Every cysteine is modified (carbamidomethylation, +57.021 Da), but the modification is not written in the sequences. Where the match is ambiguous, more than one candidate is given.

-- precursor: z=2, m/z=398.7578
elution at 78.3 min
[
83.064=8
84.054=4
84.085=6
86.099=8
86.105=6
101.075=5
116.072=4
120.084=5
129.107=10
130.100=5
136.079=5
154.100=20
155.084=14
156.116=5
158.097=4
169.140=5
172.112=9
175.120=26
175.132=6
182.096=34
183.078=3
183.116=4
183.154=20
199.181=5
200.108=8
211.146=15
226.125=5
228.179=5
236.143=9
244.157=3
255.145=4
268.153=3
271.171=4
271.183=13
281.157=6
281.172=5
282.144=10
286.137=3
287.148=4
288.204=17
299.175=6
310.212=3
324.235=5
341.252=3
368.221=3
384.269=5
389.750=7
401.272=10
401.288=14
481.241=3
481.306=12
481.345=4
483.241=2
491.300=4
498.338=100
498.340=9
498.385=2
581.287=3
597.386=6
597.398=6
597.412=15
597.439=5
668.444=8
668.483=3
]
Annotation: 175.120 y1 +R, 288.204 y2 +L, 401.288 y3 +L, 498.340 y4 +P, 597.412 y5 +V, 668.444 y6 +A, 299.175 b3 +QAV, 481.306 y4-NH3, 182.096 b2-H2O, 183.078 b2-NH3, 281.157 b3-H2O, 282.144 b3-NH3, 491.300 b5-H2O, 271.171 a3, 389.750 prec-H2O++, 310.212 VPL internal, 86.099 Imm-L/I
Ranked matches:
1) QAVPLLR, almost certain
Elemental formula: C36H65N11O9
Monoisotopic mass: 795.4967 Da
Cleavages seen: 6 of 6
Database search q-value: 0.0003
From protein: Bifunctional DNA-directed RNA polymerase subunit beta-beta' (rpoBC, O25806)
Position in protein: 702-708
Order not shown by the fragments: none

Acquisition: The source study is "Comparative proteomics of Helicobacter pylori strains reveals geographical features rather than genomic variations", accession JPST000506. Peptides were produced with trypsin as the protease.